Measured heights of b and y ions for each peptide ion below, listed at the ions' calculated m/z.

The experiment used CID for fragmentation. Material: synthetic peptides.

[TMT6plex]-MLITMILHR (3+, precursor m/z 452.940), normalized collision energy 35
156.593|1 "y(2)(2+)", 175.119|9 "y(1)", 213.135|6 "y(3)(2+)", 269.677|16 "y(4)(2+)",
312.178|42 "y(2)", 335.197|31 "y(5)(2+)", 361.211|3 "b(1)", 385.721|37 "y(6)(2+)",
425.262|100 "y(3)", 442.263|5 "y(7)(2+)", 474.295|25 "b(2)", 538.346|63 "y(4)",
587.379|45 "b(3)", 591.851|12 "b(8)(2+)", 669.386|29 "y(5)", 688.427|43 "b(4)",
770.434|13 "y(6)", 819.467|37 "b(5)", 932.551|8 "b(6)", 1045.635|2 "b(7)"

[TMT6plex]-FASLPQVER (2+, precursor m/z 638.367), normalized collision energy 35
304.162|3 "y(2)", 377.239|47 "b(1)", 403.230|6 "y(3)", 448.276|38 "b(2)",
531.289|2 "y(4)", 535.308|69 "b(3)", 628.341|45 "y(5)", 648.392|100 "b(4)",
741.425|19 "y(6)", 745.445|3 "b(5)", 828.457|57 "y(7)", 873.503|49 "b(6)",
899.495|88 "y(8)", 972.572|26 "b(7)", 1101.614|56 "b(8)"

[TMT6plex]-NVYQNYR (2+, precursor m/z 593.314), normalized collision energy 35
175.119|13 "y(1)", 290.646|2 "y(4)(2+)", 338.182|16 "y(2)", 344.213|77 "b(1)",
421.711|4 "y(6)(2+)", 443.282|90 "b(2)", 452.225|12 "y(3)", 580.284|32 "y(4)",
606.345|69 "b(3)", 734.403|80 "b(4)", 743.347|78 "y(5)", 842.416|51 "y(6)",
848.446|100 "b(5)", 1011.510|44 "b(6)"

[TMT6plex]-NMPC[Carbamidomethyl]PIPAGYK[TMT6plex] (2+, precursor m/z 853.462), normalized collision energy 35
344.213|27 "b(1)", 376.276|9 "y(1)", 475.254|36 "b(2)", 539.339|4 "y(2)",
572.306|2 "b(3)", 596.361|11 "y(3)", 616.339|2 "y(9)(2+)", 667.398|3 "y(4)",
681.859|4 "y(10)(2+)", 732.337|13 "b(4)", 764.450|100 "y(5)", 829.390|2 "b(5)",
942.474|41 "b(6)", 974.587|24 "y(7)", 1039.527|1 "b(7)", 1110.564|6 "b(8)",
1134.618|4 "y(8)", 1167.585|3 "b(9)", 1231.671|49 "y(9)", 1330.649|5 "b(10)",
1362.711|5 "y(10)"

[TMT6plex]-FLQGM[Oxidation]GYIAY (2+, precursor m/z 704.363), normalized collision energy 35
253.118|35 "y(2)", 366.202|18 "y(3)", 490.323|12 "b(2)", 529.266|6 "y(4)",
586.287|12 "y(5)", 618.381|18 "b(3)", 675.403|12 "b(4)", 790.344|18 "y(7)",
822.438|18 "b(5)", 879.460|12 "b(6)", 918.403|12 "y(8)", 1042.523|100 "b(7)",
1155.607|100 "b(8)", 1226.644|12 "b(9)"

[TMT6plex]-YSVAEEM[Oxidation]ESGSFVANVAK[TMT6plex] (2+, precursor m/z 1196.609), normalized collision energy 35
376.276|28 "y(1)", 393.234|10 "b(1)", 447.313|38 "y(2)", 480.266|24 "b(2)",
546.381|21 "y(3)", 561.329|17 "y(9)(2+)", 579.334|41 "b(3)", 650.371|34 "b(4)",
660.424|41 "y(4)", 731.461|72 "y(5)", 779.414|66 "b(5)", 807.406|21 "y(13)(2+)",
830.530|38 "y(6)", 871.927|3 "y(14)(2+)", 907.446|3 "y(15)(2+)", 908.456|76 "b(6)",
977.598|38 "y(7)", 1000.496|3 "y(17)(2+)", 1055.492|21 "b(7)", 1064.630|28 "y(8)",
1121.652|100 "y(9)", 1184.534|7 "b(8)", 1208.684|52 "y(10)", 1271.566|17 "b(9)",
1328.588|10 "b(10)", 1337.726|28 "y(11)", 1415.620|10 "b(11)", 1484.762|17 "y(12)",
1562.688|10 "b(12)", 1613.804|21 "y(13)", 1661.757|28 "b(13)", 1732.794|17 "b(14)",
1742.847|10 "y(14)", 1813.884|14 "y(15)", 1846.837|10 "b(15)", 1912.952|7 "y(16)",
1945.905|17 "b(16)", 1999.984|10 "y(17)"

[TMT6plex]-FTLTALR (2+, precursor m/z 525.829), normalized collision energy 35
175.119|42 "y(1)", 230.648|32 "y(4)(2+)", 288.203|4 "y(2)", 337.713|11 "y(6)(2+)",
359.240|10 "y(3)", 377.239|31 "b(1)", 460.288|9 "y(4)", 478.286|15 "b(2)",
573.372|16 "y(5)", 591.370|22 "b(3)", 674.420|66 "y(6)", 692.418|36 "b(4)",
763.455|100 "b(5)", 876.539|65 "b(6)"

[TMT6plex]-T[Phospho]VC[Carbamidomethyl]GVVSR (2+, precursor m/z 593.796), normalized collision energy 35
175.119|18 "y(1)", 230.648|25 "y(4)(2+)", 262.151|13 "y(2)", 361.219|24 "y(3)",
388.708|4 "y(7)(2+)", 411.184|44 "b(1)", 460.288|16 "y(4)", 510.253|15 "b(2)",
517.309|45 "y(5)", 670.283|11 "b(3)", 677.340|46 "y(6)", 727.305|13 "b(4)",
776.408|100 "y(7)", 826.373|38 "b(5)", 925.442|32 "b(6)", 1012.474|10 "b(7)"

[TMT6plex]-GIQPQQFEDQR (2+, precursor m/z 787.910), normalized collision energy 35
287.192|11 "b(1)", 303.178|62 "y(2)", 400.276|21 "b(2)", 418.204|6 "y(3)",
528.334|55 "b(3)", 547.247|2 "y(4)", 694.315|5 "y(5)", 753.446|11 "b(5)",
822.374|3 "y(6)", 881.504|14 "b(6)", 950.433|2 "y(7)", 1028.573|7 "b(7)",
1047.485|55 "y(8)", 1157.615|17 "b(8)", 1175.544|10 "y(9)", 1272.642|100 "b(9)",
1288.628|3 "y(10)", 1400.701|6 "b(10)"

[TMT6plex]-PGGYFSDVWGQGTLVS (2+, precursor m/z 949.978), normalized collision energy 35
604.329|14 "y(6)", 661.352|29 "y(7)", 751.398|14 "b(5)", 847.431|100 "y(8)",
1052.525|79 "b(8)", 1238.604|71 "b(9)", 1295.626|14 "y(12)", 1423.684|29 "b(11)",
1581.754|7 "b(13)"

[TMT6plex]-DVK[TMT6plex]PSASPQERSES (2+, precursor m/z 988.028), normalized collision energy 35
345.197|12 "b(1)", 416.693|12 "y(7)(2+)", 444.266|12 "b(2)", 460.209|12 "y(8)(2+)",
478.226|12 "y(4)", 539.244|4 "y(10)(2+)", 572.342|12 "b(7)(2+)", 607.268|8 "y(5)",
684.898|12 "b(9)(2+)", 801.523|44 "b(3)", 815.934|100 "y(13)(2+)", 827.470|52 "b(11)(2+)",
832.380|12 "y(7)", 870.986|4 "b(12)(2+)", 919.412|16 "y(8)", 1143.677|8 "b(7)",
1174.533|64 "y(11)", 1497.831|8 "b(10)", 1531.791|8 "y(12)", 1630.860|8 "y(13)"

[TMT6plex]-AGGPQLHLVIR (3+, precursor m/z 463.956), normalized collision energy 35
175.119|10 "y(1)", 250.681|8 "y(4)(2+)", 288.203|7 "y(2)", 301.207|1 "b(1)",
319.211|60 "y(5)(2+)", 358.229|4 "b(2)", 375.753|15 "y(6)(2+)", 387.271|49 "y(3)",
415.250|45 "b(3)", 445.756|66 "b(7)(2+)", 488.309|6 "y(8)(2+)", 500.355|100 "y(4)",
502.298|38 "b(8)(2+)", 512.303|2 "b(4)", 545.330|4 "y(10)(2+)", 551.832|27 "b(9)(2+)",
608.374|12 "b(10)(2+)", 637.414|73 "y(5)", 640.362|59 "b(5)", 750.498|17 "y(6)",
753.446|56 "b(6)", 878.557|2 "y(7)"

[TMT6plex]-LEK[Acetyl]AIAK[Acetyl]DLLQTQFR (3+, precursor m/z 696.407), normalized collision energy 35
322.187|22 "y(2)", 343.254|1 "b(1)", 357.223|18 "b(4)(2+)", 396.722|1 "y(6)(2+)",
413.765|6 "b(5)(2+)", 449.284|5 "b(6)(2+)", 450.246|22 "y(3)", 453.264|2 "y(7)(2+)",
472.297|2 "b(2)", 534.337|51 "b(7)(2+)", 551.294|46 "y(4)", 591.850|100 "b(8)(2+)",
595.830|5 "y(9)(2+)", 631.349|12 "y(10)(2+)", 642.402|5 "b(3)", 648.392|58 "b(9)(2+)",
679.352|47 "y(5)", 687.891|3 "y(11)(2+)", 704.934|27 "b(10)(2+)", 713.440|15 "b(4)",
768.964|2 "b(11)(2+)", 792.436|24 "y(6)", 819.487|57 "b(12)(2+)", 826.524|38 "b(5)",
883.517|5 "b(13)(2+)", 897.561|24 "b(6)", 905.520|6 "y(7)", 957.051|29 "b(14)(2+)",
1020.547|10 "y(8)", 1067.666|7 "b(7)", 1182.693|7 "b(8)", 1190.653|2 "y(9)",
1261.690|2 "y(10)", 1295.777|3 "b(9)", 1408.861|2 "b(10)"